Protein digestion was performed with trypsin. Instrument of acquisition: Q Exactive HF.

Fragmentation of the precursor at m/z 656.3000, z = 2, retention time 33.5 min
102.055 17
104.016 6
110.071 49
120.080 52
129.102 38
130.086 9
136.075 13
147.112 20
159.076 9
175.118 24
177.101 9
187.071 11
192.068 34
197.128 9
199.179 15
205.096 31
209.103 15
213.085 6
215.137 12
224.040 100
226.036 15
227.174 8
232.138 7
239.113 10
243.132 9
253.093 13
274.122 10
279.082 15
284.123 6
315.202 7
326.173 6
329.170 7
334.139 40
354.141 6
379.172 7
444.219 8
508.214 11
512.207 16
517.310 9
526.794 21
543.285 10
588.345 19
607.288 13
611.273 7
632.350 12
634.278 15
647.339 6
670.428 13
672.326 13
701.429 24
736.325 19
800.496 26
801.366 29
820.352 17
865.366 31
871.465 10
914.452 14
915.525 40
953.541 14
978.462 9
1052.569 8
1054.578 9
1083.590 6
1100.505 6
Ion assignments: 175.12 = y1 +R; 232.14 = y2 +G; 379.17 = y3 +M(ox); 508.21 = y4 +E; 607.29 = y5 +V; 736.33 = y6 +E; 865.37 = y7 +E; 978.46 = y8 +I; 205.10 = b2 +FG; 334.14 = b3 +E; 444.22 = y4-CH4SO; 543.29 = y5-CH4SO; 672.33 = y6-CH4SO; 801.37 = y7-CH4SO; 914.45 = y8-CH4SO; 177.10 = a2; 102.06 = immonium E; 120.08 = immonium F
Peptide call: FGEIEEVEM(ox)GR
ID confidence: confident, 99%
Next best: none found
Precursor mass error: +3.2 ppm | Bonds covered: 9 of 10 | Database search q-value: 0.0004 | Residues whose order the peaks leave open: F1-G2
Likely also present: SATHDVLAGLTAR (2+), giving 159.08 = b2; 512.21 = b5; 517.31 = y5; 588.35 = y6; 611.27 = b6; 701.43 = y7; 800.50 = y8; 915.53 = y9